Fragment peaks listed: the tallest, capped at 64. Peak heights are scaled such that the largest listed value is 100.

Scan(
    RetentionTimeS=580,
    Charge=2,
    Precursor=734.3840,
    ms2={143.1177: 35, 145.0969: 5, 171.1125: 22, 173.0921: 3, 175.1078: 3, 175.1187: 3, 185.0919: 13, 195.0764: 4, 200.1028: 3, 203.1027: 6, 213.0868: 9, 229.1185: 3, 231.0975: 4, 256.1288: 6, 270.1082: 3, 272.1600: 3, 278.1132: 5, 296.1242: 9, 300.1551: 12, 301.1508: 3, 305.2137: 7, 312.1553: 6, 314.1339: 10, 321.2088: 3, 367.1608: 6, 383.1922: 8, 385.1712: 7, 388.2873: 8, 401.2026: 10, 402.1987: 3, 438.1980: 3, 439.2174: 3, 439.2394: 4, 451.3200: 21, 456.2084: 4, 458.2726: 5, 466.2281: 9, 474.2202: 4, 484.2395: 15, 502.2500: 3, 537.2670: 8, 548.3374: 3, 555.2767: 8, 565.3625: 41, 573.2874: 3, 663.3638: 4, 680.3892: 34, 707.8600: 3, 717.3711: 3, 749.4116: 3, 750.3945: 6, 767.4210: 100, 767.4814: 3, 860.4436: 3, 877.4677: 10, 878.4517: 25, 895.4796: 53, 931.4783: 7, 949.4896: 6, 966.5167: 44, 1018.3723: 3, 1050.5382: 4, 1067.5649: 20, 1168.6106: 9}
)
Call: AVETTAQSDNK[+304.2071]
Chance of being right: 99%
Chemical formula: C54[13C]7H103N15[15N]2O24; Matched intensity: 82%; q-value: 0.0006; Protein: V-type proton ATPase catalytic subunit A (Atp6v1a, P50516); Residues: 554-564; Measured neutral mass: 1466.753 Da; Order taken from the database: A1-V2
Fragment assignments: a2 143.1177, internal-TA-CO 145.0969, b2 171.1125, internal-TA 173.0921, internal-TT-CO 175.1078, internal-TT-H2O 185.0919, internal-AQ 200.1028, internal-TT 203.1027, internal-ET-H2O 213.0868, internal-VE 229.1185, internal-ET 231.0975, a3 272.1600, b3 300.1551, internal-TAQ 301.1508, intact tag 305.2137, b4-H2O 383.1922, b4 401.2026, internal-TTAQ 402.1987, y5-H2O++ 439.2394, y1 451.3200, b5-H2O 484.2395, b5 502.2500, y2-NH3 548.3374, b6-H2O 555.2767, y2 565.3625, b6 573.2874, y3-NH3 663.3638, y3 680.3892, y4-H2O 749.4116, y4-NH3 750.3945, y4 767.4210, y5-H2O 877.4677, y5-NH3 878.4517, y5 895.4796, y6-NH3 949.4896, y6 966.5167, y7-NH3 1050.5382, y7 1067.5649, y8 1168.6106

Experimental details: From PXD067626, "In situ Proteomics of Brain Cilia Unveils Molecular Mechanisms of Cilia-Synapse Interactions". Organism of origin: Mus musculus. Proteolytic enzyme: trypsin. The technique used to fragment the peptides was HCD.